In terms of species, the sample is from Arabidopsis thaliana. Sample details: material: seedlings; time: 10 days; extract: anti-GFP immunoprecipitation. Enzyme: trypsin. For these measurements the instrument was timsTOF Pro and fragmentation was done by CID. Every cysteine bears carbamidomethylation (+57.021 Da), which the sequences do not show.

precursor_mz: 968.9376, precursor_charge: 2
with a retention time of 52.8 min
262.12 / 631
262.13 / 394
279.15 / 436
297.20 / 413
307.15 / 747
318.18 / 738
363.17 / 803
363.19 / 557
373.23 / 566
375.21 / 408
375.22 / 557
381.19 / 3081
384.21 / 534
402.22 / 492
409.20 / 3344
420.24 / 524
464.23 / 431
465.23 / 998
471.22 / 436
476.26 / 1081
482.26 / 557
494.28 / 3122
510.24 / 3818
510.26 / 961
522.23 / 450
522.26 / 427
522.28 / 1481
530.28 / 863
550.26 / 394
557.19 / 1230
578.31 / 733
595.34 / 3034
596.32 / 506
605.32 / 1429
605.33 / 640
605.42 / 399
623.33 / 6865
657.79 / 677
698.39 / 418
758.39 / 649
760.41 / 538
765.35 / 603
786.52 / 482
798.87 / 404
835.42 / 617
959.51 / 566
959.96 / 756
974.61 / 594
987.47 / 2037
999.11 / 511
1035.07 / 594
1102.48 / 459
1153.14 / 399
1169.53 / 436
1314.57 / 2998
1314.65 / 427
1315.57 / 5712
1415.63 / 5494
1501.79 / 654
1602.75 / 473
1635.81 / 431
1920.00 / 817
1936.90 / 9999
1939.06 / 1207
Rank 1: GFGFITPDDGGDDLFVHQ
Reliability: very likely, 90%
Other possibilities: none
Molecular formula: C88H121N21O29 | Precursor mass error: -1.7 ppm | Matched intensity: 54% | Bonds covered: 8 of 17 | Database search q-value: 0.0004 | Observed mass: 1935.861 Da | Specificity: one end was not made by the enzyme | Residues whose order the peaks leave open: G1-G3, P7-D8, G10-D12, D13-L14, F15-Q18
Peak annotations:
262.12 b3
381.19 a4
409.20 b4
494.28 a5
522.26 b5
530.28 y4
557.19 internal PDDGGD
605.32 b6-H2O
623.33 b6
657.79 y12(2+)
758.39 y6
835.42 b8
959.96 precursor-H2O(2+)
987.47 y9
1102.48 y10
1314.57 y12
1415.63 y13
1936.90 precursor